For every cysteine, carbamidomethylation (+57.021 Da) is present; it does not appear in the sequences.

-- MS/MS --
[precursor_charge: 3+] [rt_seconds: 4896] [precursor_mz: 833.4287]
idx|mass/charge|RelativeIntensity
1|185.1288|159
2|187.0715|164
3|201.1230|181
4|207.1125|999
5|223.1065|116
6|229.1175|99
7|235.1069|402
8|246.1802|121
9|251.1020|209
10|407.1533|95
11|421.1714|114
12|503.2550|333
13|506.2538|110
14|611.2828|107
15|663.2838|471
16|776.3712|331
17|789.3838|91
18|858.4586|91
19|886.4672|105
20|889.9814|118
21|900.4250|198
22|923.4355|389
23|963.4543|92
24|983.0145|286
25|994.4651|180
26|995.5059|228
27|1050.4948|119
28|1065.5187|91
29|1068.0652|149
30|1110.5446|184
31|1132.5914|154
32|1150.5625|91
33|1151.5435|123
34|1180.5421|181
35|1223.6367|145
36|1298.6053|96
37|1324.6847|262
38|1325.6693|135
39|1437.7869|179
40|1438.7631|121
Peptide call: SFEGLGQ[Deamidated]LEVLTLDHNQLQEVK
Est. probability: 0.95
Close rivals: -
Theoretical neutral mass: 2497.2700 Da | Matched intensity: 47% | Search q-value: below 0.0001 | Measured neutral mass: 2497.264 Da | Order taken from the database: S1-F2, G6-Q7, L8-V10, D14-H15, N16-E20, V21-K22
Fragment annotation: 207.11 = a2; 235.11 = b2; 983.01 = y17 2+; 1324.68 = y11; 1110.54 = y9; 201.12 = int EV-CO; 1437.79 = y12; 187.07 = int EG; 1132.59 = y20 2+; 1068.07 = y19 2+; 1223.64 = y10; 246.18 = y2; 889.98 = y15 2+; 421.17 = b4; 229.12 = int EV; 858.46 = y7

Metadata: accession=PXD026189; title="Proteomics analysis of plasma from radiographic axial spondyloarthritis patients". The sample was obtained from Homo sapiens. Experimental condition: material: depleted plasma; treatment: adalimumab; clinical group: axial spondyloarthritis, responder. The proteins had been digested by trypsin. Tandem mass spectra were obtained on Q Exactive HF.